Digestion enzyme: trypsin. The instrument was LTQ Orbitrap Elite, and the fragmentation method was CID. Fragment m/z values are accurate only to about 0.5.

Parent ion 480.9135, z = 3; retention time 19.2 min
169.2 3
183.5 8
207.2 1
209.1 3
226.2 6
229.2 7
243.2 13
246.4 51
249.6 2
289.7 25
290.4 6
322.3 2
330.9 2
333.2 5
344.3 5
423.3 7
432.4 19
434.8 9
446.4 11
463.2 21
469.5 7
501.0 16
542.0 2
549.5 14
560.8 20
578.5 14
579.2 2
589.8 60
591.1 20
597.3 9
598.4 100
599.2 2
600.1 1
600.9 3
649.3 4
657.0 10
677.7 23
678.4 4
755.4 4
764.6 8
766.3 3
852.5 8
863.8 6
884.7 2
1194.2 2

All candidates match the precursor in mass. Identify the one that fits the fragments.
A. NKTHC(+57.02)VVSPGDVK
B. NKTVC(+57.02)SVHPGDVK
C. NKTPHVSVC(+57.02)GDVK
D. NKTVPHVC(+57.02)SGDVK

Which one? C, NKTPHVSVC(+57.02)GDVK. Counting the matched b and y ions gives 7 for A, 7 for B, 13 for C and 9 for D.

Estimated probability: 99%
Annotated peaks:
| m/z | ion |
|---|---|
| 598.4 | b11++ |
| 246.4 | y2+ |
| 289.7 | y5++ or b5++ |
| 677.7 | b6+ or y6+ |
| 591.1 | y11-H2O++ |
| 432.4 | y8++ or b8++ |
| 501.0 | y9++ |
| 578.5 | y5+ or b5+ |
| 549.5 | y10++ |
| 243.2 | b2+ |
| 764.6 | y7+ or b7+ |
| 226.2 | b2-NH3+ |